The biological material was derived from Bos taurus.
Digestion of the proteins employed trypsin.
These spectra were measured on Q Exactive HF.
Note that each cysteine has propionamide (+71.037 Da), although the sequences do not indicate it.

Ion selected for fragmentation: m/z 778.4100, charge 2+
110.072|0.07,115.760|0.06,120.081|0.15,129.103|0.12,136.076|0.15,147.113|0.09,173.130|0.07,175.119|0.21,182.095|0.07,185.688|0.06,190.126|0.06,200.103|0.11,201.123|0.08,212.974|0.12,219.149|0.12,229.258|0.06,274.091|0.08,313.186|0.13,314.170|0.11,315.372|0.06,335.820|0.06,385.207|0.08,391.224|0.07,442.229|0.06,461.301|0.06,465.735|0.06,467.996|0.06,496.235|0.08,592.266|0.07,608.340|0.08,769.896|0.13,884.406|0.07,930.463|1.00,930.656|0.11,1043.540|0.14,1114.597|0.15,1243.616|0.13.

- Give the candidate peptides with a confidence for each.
  QALEALPQLSSGADR
Reliability: 99%
Not ruled out: n/a

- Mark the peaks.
  175.119 y1; 592.266 y6; 930.463 y9; 465.735 y9 2+; 1043.540 y10; 1114.597 y11; 1243.616 y12; 200.103 b2; 313.186 b3; 442.229 b4; 182.095 b2-H2O; 496.235 b5-NH3; 608.340 b6-H2O; 769.896 precursor-NH3 2+; 173.130 int. LS-CO; 201.123 int. LS; 314.170 int. ALE; 385.207 int. ALEA

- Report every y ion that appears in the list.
  y1, y6, y9, y10, y11 and y12.

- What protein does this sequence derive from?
  Exocyst complex component 2 (EXOC2, E1BDW9), residues 879 to 893.

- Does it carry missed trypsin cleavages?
  None present.

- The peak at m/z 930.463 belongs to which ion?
  Assignment for m/z 930.463: y9, i.e. the last 9 residues (PQLSSGADR), charge 1+.